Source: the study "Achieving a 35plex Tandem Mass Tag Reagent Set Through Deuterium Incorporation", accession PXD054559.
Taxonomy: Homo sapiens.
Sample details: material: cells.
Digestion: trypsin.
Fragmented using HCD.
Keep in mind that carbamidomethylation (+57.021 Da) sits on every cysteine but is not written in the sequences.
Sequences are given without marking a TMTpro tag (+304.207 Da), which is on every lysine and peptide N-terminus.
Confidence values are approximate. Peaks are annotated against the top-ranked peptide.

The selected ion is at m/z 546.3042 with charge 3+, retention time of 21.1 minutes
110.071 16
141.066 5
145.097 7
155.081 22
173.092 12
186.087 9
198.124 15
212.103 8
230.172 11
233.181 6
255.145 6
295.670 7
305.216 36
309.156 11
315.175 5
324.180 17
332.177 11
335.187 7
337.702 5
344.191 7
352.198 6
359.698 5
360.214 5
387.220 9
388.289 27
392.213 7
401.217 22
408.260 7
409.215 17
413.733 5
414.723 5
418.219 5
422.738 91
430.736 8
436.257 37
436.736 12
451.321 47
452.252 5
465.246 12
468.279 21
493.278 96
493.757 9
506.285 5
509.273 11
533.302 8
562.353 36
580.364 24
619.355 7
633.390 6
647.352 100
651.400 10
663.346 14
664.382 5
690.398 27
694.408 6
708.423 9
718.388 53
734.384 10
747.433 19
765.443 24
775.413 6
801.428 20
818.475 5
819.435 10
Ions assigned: 451.32 [y1]; 580.36 [y2]; 651.40 [y3]; 708.42 [y4]; 765.44 [y5]; 436.26 [b1]; 493.28 [b2]; 647.35 [b4]; 718.39 [b5]; 801.43 [b6]; 562.35 [y2-H2O]; 633.39 [y3-H2O]; 747.43 [y5-H2O]; 818.48 [y6-H2O]; 408.26 [a1]; 619.36 [a4]; 690.40 [a5]; 155.08 [GP internal]; 186.09 [AGG internal]; 212.10 [GPG internal]; 309.16 [PGAT(-h2o) internal]; 305.22 [whole tag]
Match: MGPGAT(-h2o)AGGAEK
Chance of being right: 0.85
Alternatives: another sequence or form (0.15)
Modified residues: dehydration on T6
Chemical formula: C58[13C]14H119N15[15N]4O21S
Theoretical neutral mass: 1635.8900 Da
Precursor mass error: +0.5 ppm
Intensity explained: 56%
Bond coverage: 10 of 11
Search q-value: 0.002
From protein: Ras-related protein Rab-1A (RAB1A, P62820)
Protein positions: 176-187
Precursor neutral mass: 1635.891 Da